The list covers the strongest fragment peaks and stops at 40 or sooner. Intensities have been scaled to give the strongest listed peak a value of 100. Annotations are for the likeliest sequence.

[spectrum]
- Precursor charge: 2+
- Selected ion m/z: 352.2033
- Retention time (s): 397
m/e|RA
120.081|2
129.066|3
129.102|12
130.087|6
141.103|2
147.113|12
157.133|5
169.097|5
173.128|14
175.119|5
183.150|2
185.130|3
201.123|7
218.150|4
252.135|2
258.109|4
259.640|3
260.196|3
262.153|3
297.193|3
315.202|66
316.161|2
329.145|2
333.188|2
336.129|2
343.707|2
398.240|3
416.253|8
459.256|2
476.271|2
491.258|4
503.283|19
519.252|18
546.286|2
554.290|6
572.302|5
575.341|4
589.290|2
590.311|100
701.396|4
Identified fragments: 147.113 [y1+]; 218.150 [y2+]; 315.202 [y3+]; 416.253 [y4+]; 503.283 [y5+]; 590.311 [y6+]; 201.123 [b2+]; 129.102 [y1-H2O+]; 130.087 [y1-NH3+]; 297.193 [y3-H2O+]; 398.240 [y4-H2O+]; 572.302 [y6-H2O+]; 173.128 [a2+]; 141.103 [PA-CO internal]; 169.097 [PA internal]
Hits:
  ISSTPAK 99%
PTMs: none
Chemical formula: C30H54N8O11
Calculated monoisotopic mass: 702.3912 Da
Mass error: +1.2 ppm
Intensity explained: 75%
Bond coverage: 6 of 6
Species: Homo sapiens
Measured neutral mass: 702.392 Da
Residues whose order the peaks leave open: none

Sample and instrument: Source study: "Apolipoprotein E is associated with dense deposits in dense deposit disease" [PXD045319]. Sample origin: Homo sapiens. Sample details: material: laser-microdissected glomeruli (FFPE kidney biopsy). Digestion protease: trypsin.